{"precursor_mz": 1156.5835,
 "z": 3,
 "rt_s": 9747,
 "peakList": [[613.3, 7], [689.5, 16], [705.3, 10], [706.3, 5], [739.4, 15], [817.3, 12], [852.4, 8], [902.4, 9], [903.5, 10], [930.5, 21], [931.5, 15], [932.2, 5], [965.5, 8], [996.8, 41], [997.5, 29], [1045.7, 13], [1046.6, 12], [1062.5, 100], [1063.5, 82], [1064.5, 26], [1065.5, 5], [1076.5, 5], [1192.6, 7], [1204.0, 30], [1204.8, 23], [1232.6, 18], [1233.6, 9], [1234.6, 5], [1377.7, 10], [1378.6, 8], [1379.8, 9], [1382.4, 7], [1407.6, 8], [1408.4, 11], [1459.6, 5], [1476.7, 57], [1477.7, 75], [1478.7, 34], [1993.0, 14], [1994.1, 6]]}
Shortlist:
* [TMT6plex]-QTSGATTEADWVPLELC[Carbamidomethyl]FGIPLFSSELNR	90%
PTMs: a TMT 6/10/11-plex tag on the N-terminus and carbamidomethylation on C17 | Chemical formula: C152[13C]4H240N37[15N]O49S | Calculated mass: 3466.7282 Da | Error: +0.1 ppm | Explained intensity: 55% | Taxon: Homo sapiens | Order taken from the database: Q1-A9, D10-W11, P13-C17, F18-I20, S24-R29
Labelled peaks: 689.5: b11++, 705.3: y6, 706.3: y6 M+1, 739.4: b12++, 852.4: y7, 965.5: y8, 996.8: y17++, 1062.5: y9, 1063.5: y9 M+1, 1076.5: b9, 1204.0: b20++, 1232.6: y11 or y21++, 1377.7: b11, 1378.6: b11 M+1, 1379.8: y12, 1382.4: b23++, 1459.6: b12-NH3, 1476.7: b12

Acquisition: Origin (species): Homo sapiens. Digestion of the proteins employed trypsin. Data were collected with CID fragmentation on Orbitrap Fusion Lumos. Fragment tolerance: 0.5 m/z.